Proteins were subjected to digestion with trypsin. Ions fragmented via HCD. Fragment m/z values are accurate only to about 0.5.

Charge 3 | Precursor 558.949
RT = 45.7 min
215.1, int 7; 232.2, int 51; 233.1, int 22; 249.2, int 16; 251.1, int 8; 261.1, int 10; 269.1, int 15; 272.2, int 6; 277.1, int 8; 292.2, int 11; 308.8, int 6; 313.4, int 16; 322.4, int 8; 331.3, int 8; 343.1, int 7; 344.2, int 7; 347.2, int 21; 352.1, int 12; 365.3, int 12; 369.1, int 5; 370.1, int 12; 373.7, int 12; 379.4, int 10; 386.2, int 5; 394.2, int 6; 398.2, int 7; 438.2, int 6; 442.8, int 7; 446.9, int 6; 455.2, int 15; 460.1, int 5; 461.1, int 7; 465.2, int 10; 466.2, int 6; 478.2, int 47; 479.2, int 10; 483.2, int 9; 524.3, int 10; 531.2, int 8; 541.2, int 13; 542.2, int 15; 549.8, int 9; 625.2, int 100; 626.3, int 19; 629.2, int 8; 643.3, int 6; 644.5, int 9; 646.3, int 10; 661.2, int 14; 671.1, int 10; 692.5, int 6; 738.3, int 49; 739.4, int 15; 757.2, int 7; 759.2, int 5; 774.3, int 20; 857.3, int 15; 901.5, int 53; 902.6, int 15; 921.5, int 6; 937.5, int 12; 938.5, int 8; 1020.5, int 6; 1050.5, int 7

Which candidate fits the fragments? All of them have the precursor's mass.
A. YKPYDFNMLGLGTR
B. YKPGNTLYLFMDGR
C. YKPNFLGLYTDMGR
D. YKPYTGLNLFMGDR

Answer: B
A count of matched b and y ions gives 6 for A, 15 for B, 4 for C and 12 for D.

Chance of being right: 99%
Fragment assignments: 215.1 is y2-NH3, 232.2 is y2, 292.2 is b2, 331.3 is b6^2, 347.2 is y3, 478.2 is y4, 479.2 is y4+i, 542.2 is b5-H2O, 625.2 is y5, 626.3 is y5+i, 643.3 is b6-H2O, 661.2 is b6, 692.5 is y12^2, 738.3 is y6, 739.4 is y6+i, 774.3 is b7, 901.5 is y7, 902.6 is y7+i, 937.5 is b8, 938.5 is b8+i, 1050.5 is b9